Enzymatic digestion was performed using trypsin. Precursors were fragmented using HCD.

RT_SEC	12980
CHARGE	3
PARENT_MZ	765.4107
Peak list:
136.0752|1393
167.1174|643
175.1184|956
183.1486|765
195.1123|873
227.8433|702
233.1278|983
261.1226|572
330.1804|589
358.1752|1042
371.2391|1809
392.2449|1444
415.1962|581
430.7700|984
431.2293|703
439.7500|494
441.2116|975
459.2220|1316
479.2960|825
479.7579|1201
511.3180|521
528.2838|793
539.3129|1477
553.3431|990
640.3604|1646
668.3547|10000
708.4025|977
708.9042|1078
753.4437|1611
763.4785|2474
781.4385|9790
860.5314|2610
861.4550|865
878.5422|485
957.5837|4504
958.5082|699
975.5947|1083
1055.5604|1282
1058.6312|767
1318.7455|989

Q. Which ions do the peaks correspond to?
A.
  668.3547 b3
  781.4385 b4
  957.5837 y9-H3PO4
  860.5314 y8-H3PO4
  763.4785 y7-H3PO4
  371.2391 y3
  640.3604 a3
  753.4437 a4
  539.3129 b2
  392.2449 b1
  136.0752 imm Y
  459.2220 PPYT internal
  1055.5604 y9
  479.7579 y8++
  708.9042 y13-H3PO4++ iso1
  358.1752 PPY internal
  553.3431 y5-H3PO4
  1318.7455 y12-H3PO4
  430.7700 y8-H3PO4++
  233.1278 PY-CO internal
  708.4025 y13-H3PO4++
  175.1184 y1
  195.1123 PP internal
  861.4550 y7
  479.2960 y9-H3PO4++
  528.2838 y9++
  1058.6312 y10-H3PO4
  431.2293 y7++
  958.5082 y8
  167.1174 PP-CO internal
  261.1226 PY internal
  511.3180 a2

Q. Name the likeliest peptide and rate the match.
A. [+304.2071]-SFELPPYTPPPILS[+79.9663]PVR
Estimated confidence: near certain, 99%
Also possible: n/a

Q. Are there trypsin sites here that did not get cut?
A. No site was missed.

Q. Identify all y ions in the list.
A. y1, y3, y7, y8 and y9.